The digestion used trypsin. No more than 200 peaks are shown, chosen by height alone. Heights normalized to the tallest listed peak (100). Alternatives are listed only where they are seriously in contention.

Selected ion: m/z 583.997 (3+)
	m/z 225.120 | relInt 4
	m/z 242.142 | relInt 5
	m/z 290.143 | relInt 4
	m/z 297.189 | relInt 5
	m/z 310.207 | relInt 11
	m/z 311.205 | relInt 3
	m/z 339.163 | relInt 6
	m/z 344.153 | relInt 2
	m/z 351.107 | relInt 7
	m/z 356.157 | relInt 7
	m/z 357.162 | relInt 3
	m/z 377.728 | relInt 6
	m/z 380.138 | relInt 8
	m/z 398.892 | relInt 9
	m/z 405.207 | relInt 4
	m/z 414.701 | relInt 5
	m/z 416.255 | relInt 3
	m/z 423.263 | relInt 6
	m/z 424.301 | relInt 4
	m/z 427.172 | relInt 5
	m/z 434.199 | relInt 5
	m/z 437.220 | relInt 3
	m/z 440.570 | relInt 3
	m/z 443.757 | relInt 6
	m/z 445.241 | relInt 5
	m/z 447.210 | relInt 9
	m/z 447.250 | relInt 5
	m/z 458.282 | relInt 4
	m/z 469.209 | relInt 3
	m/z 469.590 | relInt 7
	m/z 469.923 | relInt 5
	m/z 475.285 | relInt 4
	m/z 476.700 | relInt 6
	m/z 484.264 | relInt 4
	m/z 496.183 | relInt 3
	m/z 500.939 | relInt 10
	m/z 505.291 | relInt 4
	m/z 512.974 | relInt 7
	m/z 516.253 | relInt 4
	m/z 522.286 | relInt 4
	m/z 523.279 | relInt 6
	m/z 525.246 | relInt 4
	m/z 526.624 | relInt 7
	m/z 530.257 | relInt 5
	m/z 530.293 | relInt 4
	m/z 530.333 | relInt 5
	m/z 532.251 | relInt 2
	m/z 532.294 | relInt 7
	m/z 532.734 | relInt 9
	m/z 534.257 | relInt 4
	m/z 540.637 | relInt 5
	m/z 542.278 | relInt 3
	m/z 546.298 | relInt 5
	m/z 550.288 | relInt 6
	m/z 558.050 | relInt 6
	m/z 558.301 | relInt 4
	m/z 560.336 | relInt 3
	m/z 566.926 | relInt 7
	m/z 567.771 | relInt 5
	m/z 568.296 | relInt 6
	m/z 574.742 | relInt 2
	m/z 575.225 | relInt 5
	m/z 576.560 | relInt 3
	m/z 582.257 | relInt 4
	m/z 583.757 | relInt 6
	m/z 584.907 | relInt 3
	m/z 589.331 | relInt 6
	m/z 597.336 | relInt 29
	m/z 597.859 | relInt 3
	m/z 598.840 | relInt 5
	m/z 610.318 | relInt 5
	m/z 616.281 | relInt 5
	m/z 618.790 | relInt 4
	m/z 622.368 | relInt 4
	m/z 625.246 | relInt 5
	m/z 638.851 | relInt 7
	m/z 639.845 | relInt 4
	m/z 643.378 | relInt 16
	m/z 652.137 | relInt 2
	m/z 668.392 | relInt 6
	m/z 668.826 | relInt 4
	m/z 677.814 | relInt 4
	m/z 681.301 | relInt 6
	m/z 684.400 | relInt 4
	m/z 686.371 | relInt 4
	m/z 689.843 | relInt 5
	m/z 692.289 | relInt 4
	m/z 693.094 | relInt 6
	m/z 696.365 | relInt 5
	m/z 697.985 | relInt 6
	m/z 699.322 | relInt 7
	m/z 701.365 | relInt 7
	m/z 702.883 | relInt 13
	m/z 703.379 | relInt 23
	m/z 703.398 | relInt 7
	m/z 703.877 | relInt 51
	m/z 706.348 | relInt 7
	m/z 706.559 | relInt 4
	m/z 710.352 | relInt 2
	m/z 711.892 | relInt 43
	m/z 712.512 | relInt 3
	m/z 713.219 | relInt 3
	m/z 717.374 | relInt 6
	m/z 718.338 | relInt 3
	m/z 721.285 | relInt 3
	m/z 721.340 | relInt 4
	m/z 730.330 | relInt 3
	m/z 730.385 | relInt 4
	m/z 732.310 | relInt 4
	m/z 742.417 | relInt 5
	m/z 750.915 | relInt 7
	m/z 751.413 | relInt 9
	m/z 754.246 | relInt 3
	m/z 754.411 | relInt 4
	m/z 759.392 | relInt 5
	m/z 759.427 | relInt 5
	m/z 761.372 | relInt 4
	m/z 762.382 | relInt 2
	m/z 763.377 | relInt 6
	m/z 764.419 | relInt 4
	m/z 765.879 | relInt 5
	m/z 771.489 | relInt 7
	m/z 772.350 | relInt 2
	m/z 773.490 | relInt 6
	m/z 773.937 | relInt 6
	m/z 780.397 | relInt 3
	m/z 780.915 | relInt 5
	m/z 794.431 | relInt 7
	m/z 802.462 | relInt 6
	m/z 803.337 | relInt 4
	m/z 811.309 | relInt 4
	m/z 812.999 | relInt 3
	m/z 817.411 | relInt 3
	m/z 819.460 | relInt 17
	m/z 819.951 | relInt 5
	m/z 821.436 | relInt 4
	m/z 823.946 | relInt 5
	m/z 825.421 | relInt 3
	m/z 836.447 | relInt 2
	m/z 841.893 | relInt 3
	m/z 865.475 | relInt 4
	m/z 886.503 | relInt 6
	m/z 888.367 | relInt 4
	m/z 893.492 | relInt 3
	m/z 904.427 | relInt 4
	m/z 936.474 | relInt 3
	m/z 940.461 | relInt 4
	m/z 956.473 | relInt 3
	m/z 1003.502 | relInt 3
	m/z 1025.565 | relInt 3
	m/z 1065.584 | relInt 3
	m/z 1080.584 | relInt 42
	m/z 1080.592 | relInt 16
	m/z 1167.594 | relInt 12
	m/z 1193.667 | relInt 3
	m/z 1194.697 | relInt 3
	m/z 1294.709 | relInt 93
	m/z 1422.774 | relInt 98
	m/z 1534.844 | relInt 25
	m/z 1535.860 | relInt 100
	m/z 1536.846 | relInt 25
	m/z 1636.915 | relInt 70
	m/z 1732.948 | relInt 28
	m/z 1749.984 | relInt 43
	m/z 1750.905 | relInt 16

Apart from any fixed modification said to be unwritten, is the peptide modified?
No, there is none to report.

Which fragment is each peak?
416.255  y3+
530.293  y4+
643.378  y5+
771.489  y6+
886.503  y7+
443.757  y7++
1080.592  y9+
1193.667  y10+
597.336  y10++
1294.709  y11+
1422.774  y12+
711.892  y12++
1535.860  y13+
1636.915  y14+
377.728  y6-NH3++
532.294  y9-NH3++
638.851  y11-H2O++
702.883  y12-H2O++
703.379  y12-NH3++
759.427  y13-H2O++
310.207  b3-H2O+
1749.984  p+

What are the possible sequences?
- LTIQTIGHDKINQLR | 99%

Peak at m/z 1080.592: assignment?
The ion y9+ accounts for m/z 1080.592: the last 9 residues (GHDKINQLR), charge 1+.

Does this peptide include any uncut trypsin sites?
The sequence shows 1: after K10.